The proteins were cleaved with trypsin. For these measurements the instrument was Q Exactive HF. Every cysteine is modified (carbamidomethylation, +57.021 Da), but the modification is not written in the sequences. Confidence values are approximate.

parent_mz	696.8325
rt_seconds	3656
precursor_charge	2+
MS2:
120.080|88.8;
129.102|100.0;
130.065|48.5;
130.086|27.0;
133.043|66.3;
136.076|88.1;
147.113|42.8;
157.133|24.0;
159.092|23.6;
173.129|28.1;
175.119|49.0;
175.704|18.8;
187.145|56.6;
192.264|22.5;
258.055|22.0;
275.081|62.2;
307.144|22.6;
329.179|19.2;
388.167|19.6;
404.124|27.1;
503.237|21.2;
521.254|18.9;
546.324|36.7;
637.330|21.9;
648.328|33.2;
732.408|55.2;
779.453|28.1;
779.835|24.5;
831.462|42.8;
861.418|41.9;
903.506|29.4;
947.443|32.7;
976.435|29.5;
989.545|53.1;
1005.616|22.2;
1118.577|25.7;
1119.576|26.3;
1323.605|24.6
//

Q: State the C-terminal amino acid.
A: Lysine, K.

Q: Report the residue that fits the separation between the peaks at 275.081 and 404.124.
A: The separation is 129.043, consistent with glutamate (E) at residue mass 129.043.

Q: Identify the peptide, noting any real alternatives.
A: CNESAVWSQLAK
Estimated probability: 99%

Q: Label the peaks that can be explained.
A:
mz,ion
129.102,y1-H2O
130.086,y1-NH3
133.043,a1
147.113,y1
159.092,immonium W
258.055,b2-NH3
275.081,b2
329.179,internal SQL
404.124,b3
546.324,y5
732.408,y6
831.462,y7
989.545,y9
1118.577,y10
1119.576,y10 13C

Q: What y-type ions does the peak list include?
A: y1, y5, y6, y7, y9 and y10.

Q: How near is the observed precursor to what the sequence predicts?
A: A theoretical m/z of 696.8325 puts the error at +0.1 ppm.

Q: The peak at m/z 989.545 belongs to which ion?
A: Identity of m/z 989.545: y9 - the last 9 residues (SAVWSQLAK), charge 1+.

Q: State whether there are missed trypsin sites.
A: It has none.